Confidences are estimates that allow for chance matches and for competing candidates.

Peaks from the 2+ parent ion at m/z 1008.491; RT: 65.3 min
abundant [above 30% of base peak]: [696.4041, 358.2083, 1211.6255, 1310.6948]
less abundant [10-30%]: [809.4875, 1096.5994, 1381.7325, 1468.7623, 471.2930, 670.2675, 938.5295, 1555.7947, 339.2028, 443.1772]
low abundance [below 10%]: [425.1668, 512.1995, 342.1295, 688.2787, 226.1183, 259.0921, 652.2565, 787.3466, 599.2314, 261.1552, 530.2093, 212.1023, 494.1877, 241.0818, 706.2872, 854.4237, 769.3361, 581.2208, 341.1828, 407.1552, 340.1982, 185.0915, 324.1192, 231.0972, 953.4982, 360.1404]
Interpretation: EETTSSAVDSAELPQLPNK
Estimated confidence: 0.99
Modified residues: none; Formula: C84H138N22O35; Calculated monoisotopic mass: 2014.9695 Da; Explained intensity: 85%; Backbone bonds with an ion: 14 of 18; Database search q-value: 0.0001; Source protein: Thioredoxin-like protein HCF164, chloroplastic (KIW84_024809, A0A9D4YHQ4); Location: 73-91; Taxon: Pisum sativum; Neutral mass: 2014.967 Da; Residues whose order the peaks leave open: S10-A11, P14-Q15, N18-K19
Peak identities: 261.1552 (y2), 358.2083 (y3), 471.2930 (y4), 696.4041 (y6), 809.4875 (y7), 938.5295 (y8), 1096.5994 (y10), 1211.6255 (y11), 1310.6948 (y12), 1381.7325 (y13), 1468.7623 (y14), 1555.7947 (y15), 259.0921 (b2), 360.1404 (b3), 706.2872 (b7), 340.1982 (y3-18), 341.1828 (y3-17), 241.0818 (b2-18), 342.1295 (b3-18), 443.1772 (b4-18), 530.2093 (b5-18), 688.2787 (b7-18), 787.3466 (b8-18), 231.0972 (a2), 212.1023 (PN internal), 226.1183 (PQ internal), 339.2028 (LPQ internal)

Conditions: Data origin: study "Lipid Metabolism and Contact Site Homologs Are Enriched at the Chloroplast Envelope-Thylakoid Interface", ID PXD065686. The sample is from Lathyrus oleraceus. Conditions of this sample: material: chloroplast membrane fraction; extract: sucrose gradient membrane fraction, in-gel tryptic digest. Cleaved with trypsin. Acquisition was done on Orbitrap Eclipse.